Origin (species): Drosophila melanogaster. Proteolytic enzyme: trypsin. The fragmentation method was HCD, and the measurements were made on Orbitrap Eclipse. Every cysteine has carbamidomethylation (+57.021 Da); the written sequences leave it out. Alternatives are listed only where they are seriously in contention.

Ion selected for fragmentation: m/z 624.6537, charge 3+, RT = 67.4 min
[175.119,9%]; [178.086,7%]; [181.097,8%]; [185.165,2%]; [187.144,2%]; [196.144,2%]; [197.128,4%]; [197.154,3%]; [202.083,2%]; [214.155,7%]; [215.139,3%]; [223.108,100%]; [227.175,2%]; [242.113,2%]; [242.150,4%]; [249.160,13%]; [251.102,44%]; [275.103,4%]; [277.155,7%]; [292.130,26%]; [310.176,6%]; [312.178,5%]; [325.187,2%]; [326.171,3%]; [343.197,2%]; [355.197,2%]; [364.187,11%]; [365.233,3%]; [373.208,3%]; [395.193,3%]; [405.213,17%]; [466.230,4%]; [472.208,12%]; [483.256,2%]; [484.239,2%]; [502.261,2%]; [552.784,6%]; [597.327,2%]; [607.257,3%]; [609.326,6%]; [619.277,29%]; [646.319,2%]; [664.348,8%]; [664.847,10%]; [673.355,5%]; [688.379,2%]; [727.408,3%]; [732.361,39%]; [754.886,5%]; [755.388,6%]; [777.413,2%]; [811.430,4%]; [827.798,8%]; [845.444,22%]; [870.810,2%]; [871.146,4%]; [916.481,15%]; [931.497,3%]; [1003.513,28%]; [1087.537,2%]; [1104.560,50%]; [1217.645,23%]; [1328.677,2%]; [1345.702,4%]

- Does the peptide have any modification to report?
  Modifications to report: none.

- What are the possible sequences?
  SYLYQITSAILFCHR
Est. probability: 99%

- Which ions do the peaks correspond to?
  a2+ 223.11, y9+ 1104.56, b2+ 251.10, y5+ 732.36, y4+ 619.28, y8+ 1003.51, int(YQ) 292.13, y10+ 1217.65, y6+ 845.44, int(LYQ) 405.21, y7+ 916.48, int(YL-CO) 249.16, y3+ 472.21, b3+ 364.19, y11-NH3++ 664.85, y1+ 175.12, y11-H2O++ 664.35, int(QI-CO) 214.16, int(YL) 277.16, y10++ 609.33, y9++ 552.78, y12++ isotope 755.39, y2+ 312.18, y12++ 754.89, y11++ 673.36, int(QI) 242.15, int(IT-H2O) 197.13, y13++ 811.43, y11+ 1345.70, int(ITSA) 373.21, int(IT) 215.14, y8++ 502.26, int(QIT-H2O) 325.19, int(IT-CO) 187.14, y9-NH3+ 1087.54, y11-NH3+ 1328.68, int(QIT) 343.20, int(IL) 227.18

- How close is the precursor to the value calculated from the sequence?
  m/z (calc) = 624.6539; error = -0.4 ppm.